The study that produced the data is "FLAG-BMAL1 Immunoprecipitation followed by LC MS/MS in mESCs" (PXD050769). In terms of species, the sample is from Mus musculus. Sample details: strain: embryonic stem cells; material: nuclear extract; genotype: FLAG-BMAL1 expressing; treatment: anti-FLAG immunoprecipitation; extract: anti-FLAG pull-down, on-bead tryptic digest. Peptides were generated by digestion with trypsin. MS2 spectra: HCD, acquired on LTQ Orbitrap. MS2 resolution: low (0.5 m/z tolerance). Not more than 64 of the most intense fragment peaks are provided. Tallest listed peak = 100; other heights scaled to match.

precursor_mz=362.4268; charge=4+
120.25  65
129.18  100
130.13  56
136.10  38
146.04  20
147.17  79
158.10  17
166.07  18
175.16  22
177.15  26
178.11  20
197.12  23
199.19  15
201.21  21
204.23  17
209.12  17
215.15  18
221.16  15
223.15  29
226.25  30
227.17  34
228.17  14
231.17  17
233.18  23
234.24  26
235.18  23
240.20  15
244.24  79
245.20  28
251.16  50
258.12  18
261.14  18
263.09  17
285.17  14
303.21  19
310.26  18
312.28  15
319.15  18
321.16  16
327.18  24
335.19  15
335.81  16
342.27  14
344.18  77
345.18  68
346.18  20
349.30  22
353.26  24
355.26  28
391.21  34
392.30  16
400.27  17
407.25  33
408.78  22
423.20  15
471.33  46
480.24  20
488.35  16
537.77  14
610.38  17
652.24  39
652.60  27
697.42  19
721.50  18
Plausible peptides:
1. GRKEPEFDDEPK (prob. 0.99)
Precursor mass error: -0.4 ppm
Bonds covered: 7 of 11
Protein's organism: Mus musculus
Observed mass: 1445.678 Da
Order not shown by the fragments: G1-K3, P5-E6, F7-D8
Fragment ions:
120.25  65 [imm F]
129.18  100 [y1-H2O]
130.13  56 [n/a]
136.10  38 [n/a]
146.04  20 [n/a]
147.17  79 [y1]
158.10  17 [n/a]
166.07  18 [n/a]
175.16  22 [n/a]
177.15  26 [n/a]
178.11  20 [n/a]
197.12  23 [b2-NH3]
199.19  15 [n/a]
201.21  21 [n/a]
204.23  17 [n/a]
209.12  17 [n/a]
215.15  18 [n/a]
221.16  15 [n/a]
223.15  29 [n/a]
226.25  30 [y2-H2O]
227.17  34 [n/a]
228.17  14 [n/a]
231.17  17 [n/a]
233.18  23 [n/a]
234.24  26 [n/a]
235.18  23 [n/a]
240.20  15 [n/a]
244.24  79 [y2]
245.20  28 [n/a]
251.16  50 [n/a]
258.12  18 [n/a]
261.14  18 [n/a]
263.09  17 [n/a]
285.17  14 [n/a]
303.21  19 [n/a]
310.26  18 [n/a]
312.28  15 [n/a]
319.15  18 [n/a]
321.16  16 [n/a]
327.18  24 [n/a]
335.19  15 [n/a]
335.81  16 [n/a]
342.27  14 [b3]
344.18  77 [n/a]
345.18  68 [n/a]
346.18  20 [n/a]
349.30  22 [b6²⁺]
353.26  24 [n/a]
355.26  28 [y3-H2O]
391.21  34 [n/a]
392.30  16 [n/a]
400.27  17 [n/a]
407.25  33 [n/a]
408.78  22 [n/a]
423.20  15 [n/a]
471.33  46 [b4]
480.24  20 [n/a]
488.35  16 [y4]
537.77  14 [b9²⁺]
610.38  17 [n/a]
652.24  39 [n/a]
652.60  27 [n/a]
697.42  19 [b6]
721.50  18 [n/a]